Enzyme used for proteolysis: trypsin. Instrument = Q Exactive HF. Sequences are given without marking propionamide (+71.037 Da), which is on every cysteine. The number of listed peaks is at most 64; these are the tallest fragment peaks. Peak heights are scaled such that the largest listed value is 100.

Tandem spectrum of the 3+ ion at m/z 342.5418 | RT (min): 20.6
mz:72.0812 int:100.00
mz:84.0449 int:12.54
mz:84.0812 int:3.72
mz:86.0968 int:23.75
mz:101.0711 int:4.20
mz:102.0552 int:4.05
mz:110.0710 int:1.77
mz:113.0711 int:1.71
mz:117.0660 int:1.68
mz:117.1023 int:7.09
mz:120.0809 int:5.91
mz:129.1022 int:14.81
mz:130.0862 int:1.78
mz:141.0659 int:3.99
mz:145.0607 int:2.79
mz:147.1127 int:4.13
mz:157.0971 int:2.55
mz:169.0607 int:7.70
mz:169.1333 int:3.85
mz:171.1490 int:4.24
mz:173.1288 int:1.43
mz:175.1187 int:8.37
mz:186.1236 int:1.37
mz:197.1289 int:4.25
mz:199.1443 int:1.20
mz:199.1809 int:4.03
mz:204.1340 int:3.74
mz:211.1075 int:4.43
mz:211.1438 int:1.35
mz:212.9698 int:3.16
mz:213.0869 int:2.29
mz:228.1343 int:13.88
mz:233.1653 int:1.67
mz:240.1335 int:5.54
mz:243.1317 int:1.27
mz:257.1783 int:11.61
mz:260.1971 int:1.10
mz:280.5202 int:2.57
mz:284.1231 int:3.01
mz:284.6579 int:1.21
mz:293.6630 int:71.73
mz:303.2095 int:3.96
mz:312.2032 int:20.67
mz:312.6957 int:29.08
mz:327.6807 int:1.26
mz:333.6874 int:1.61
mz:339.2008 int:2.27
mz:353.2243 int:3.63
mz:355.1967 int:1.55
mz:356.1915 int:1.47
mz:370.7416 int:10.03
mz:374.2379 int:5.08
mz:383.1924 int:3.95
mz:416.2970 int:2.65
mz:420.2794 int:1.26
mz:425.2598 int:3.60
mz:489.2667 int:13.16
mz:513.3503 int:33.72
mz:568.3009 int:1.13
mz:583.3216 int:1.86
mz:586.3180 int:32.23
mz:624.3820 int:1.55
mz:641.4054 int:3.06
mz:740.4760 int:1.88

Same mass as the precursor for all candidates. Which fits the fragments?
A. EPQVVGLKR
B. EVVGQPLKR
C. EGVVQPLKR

The answer is C.

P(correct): 99%
Annotated peaks: 72.0812 (imm. V) | 513.3503 (y4) | 312.6957 (y5-NH3++) | 86.0968 (imm. L/I) | 129.1022 (internal-GV-CO) | 228.1343 (internal-VQ) | 84.0449 (imm. E-H2O) | 257.1783 (y4++) | 370.7416 (y6++) | 175.1187 (y1) | 169.0607 (b2-H2O) | 171.1490 (internal-VV-CO) | 101.0711 (imm. Q) | 102.0552 (a1) | 303.2095 (y2) | 84.0812 (imm. K-NH3) | 641.4054 (y5) | 416.2970 (y3) | 280.5202 (y7+++) | 157.0971 (internal-GV) | 339.2008 (internal-QPL) | 740.4760 (y6) | 624.3820 (y5-NH3) | 211.1438 (internal-PL) | 420.2794 (y7++) | 199.1443 (internal-VV)